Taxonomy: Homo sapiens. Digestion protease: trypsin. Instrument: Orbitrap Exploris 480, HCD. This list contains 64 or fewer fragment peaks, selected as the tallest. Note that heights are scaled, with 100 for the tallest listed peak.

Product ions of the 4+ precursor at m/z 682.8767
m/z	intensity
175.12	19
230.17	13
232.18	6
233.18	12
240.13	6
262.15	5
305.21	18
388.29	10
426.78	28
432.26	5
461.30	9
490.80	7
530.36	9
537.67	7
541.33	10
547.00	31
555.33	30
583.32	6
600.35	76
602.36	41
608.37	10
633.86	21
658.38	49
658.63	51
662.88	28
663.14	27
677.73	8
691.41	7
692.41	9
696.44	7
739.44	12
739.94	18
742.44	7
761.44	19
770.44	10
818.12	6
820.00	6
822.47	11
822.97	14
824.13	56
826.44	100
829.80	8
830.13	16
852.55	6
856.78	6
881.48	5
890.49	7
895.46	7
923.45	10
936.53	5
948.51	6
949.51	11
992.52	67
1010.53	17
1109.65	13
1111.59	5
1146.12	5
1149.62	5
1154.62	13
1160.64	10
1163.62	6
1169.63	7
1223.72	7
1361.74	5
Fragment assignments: 175.12 (y1); 240.13 (internal-PAA); 262.15 (y2); 305.21 (tag ion); 426.78 (b2(2+)); 432.26 (y4); 490.80 (b3(2+)); 530.36 (internal-PK[TMTpro]); 547.00 (b6(3+)); 555.33 (b4(2+)); 583.32 (y6-NH3); 600.35 (y6); 658.38 (parent-H3PO4(4+)); 658.63 (parent-H3PO4(4+) M+1); 761.44 (y12-H3PO4(2+)); 820.00 (b6(2+)); 826.44 (y8); 852.55 (b2); 895.46 (y9-H3PO4); 992.52 (y10-H3PO4); 1109.65 (b4)
Assignment: [TMTpro]-K[TMTpro]DQEPK[TMTpro]PS[Phospho]PEPAAVSR
Certainty: 99%
Mods: a TMTpro tag on the N-terminus, a TMTpro tag on K1, a TMTpro tag on K6 and phosphorylation on S8
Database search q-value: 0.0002
Taxon: Homo sapiens
Precursor neutral mass: 2727.478 Da